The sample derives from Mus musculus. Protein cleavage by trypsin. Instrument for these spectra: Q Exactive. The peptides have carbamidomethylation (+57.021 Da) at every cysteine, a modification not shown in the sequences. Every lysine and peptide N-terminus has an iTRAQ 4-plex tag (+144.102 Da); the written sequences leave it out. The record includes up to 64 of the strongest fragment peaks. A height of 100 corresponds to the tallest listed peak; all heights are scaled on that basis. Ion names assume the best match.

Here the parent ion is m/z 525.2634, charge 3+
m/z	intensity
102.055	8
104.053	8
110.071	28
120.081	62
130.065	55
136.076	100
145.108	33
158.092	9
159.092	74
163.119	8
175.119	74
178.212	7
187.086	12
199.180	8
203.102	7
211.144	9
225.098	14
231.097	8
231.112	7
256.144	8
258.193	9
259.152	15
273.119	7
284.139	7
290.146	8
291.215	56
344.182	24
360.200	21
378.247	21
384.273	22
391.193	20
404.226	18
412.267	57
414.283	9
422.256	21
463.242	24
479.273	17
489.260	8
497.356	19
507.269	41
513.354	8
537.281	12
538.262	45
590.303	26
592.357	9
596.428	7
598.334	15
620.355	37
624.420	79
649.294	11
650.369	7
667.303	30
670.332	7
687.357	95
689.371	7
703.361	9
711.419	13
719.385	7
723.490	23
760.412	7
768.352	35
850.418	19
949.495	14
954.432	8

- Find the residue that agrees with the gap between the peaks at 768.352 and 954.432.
  That is a gap of 186.080, so it matches tryptophan (W) (residue mass 186.079).

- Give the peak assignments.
  y1 175.119
y2 290.146
y3 391.193
y4 538.262
y5 667.303
y6 768.352
y7 954.432
b1 259.152
b2 360.200
b3 507.269
b4 620.355
y1-NH3 158.092
y2-NH3 273.119
y5-H2O 649.294
b3-H2O 489.260
a3 479.273
a4 592.357
immonium E 102.055
immonium F 120.081
immonium W 159.092
intact tag 145.108

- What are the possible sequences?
  1) NTFLWTEFTDR (99%)